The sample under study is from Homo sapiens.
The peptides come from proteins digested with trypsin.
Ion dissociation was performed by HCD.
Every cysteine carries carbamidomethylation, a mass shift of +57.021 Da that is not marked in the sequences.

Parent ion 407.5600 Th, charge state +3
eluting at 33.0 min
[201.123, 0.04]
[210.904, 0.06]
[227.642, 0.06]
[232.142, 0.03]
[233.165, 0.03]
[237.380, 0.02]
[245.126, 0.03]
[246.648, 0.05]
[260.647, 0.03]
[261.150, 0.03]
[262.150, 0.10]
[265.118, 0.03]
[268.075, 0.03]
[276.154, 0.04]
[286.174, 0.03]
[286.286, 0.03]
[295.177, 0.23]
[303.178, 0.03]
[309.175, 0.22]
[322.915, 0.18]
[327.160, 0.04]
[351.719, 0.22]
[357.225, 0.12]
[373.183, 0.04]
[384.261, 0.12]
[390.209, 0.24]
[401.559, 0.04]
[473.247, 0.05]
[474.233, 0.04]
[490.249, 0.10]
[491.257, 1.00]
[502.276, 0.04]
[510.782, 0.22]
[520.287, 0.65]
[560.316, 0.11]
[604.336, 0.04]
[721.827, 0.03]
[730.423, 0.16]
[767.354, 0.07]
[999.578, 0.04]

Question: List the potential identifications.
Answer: TVRYPITQSR, fairly high

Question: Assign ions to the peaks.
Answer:
- y4, 491.257
- b4, 520.287
- y3, 390.209
- y8++, 510.782
- b5++, 309.175
- b6, 730.423
- b3, 357.225
- y9++, 560.316
- y2, 262.150
- y4-H2O, 473.247
- p-H2O+++, 401.559
- b2, 201.123
- y4-NH3, 474.233
- b4-H2O, 502.276
- y3-NH3, 373.183
- y5, 604.336
- y2-NH3, 245.126
- b4++, 260.647

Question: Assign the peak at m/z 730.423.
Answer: It is b6 at m/z 730.423: the first 6 residues (TVRYPI), charge 1+.

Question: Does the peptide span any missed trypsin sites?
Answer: 1: after R3.

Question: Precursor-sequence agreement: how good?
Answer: Against the calculated m/z of 407.5630, the error is -7.5 ppm.

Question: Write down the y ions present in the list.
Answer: y2, y3, y4, y5, y8 and y9.